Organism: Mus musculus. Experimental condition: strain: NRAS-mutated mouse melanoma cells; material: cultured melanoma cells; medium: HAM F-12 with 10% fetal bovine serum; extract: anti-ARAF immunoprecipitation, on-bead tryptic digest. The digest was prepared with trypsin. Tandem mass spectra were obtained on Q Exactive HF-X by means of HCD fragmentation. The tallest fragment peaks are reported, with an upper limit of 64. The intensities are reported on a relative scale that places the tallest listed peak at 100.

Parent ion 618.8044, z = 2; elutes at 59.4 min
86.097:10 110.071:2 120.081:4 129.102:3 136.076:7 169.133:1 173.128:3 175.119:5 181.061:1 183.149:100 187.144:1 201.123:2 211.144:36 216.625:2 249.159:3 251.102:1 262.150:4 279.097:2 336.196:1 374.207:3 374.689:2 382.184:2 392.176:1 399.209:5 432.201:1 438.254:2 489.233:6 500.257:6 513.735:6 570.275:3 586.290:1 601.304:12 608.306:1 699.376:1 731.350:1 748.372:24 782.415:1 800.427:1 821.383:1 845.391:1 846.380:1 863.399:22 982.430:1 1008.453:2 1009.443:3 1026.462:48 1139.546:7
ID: PIYDFTTHSR [99%]
Chemical formula: C56H81N15O17
Monoisotopic mass: 1235.5935 Da
Error: +0.6 ppm
Share of listed intensity explained: 92%
Bond coverage: 9 of 9
From protein: Uridine-cytidine kinase-like 1 (Uckl1, Q91YL3)
Location: 181-190
Protein's organism: Mus musculus
Measured neutral mass: 1235.594 Da
What each peak is: 175.119 (y1+), 262.150 (y2+), 399.209 (y3+), 500.257 (y4+), 601.304 (y5+), 748.372 (y6+), 374.689 (y6++), 863.399 (y7+), 432.201 (y7++), 1026.462 (y8+), 513.735 (y8++), 1139.546 (y9+), 570.275 (y9++), 211.144 (b2+), 374.207 (b3+), 489.233 (b4+), 382.184 (y3-NH3+), 731.350 (y6-NH3+), 845.391 (y7-H2O+), 846.380 (y7-NH3+), 1008.453 (y8-H2O+), 1009.443 (y8-NH3+), 183.149 (a2+), 251.102 (internal-YD-CO), 279.097 (internal-YD), 86.097 (L/I immonium), 110.071 (H immonium), 120.081 (F immonium), 136.076 (Y immonium)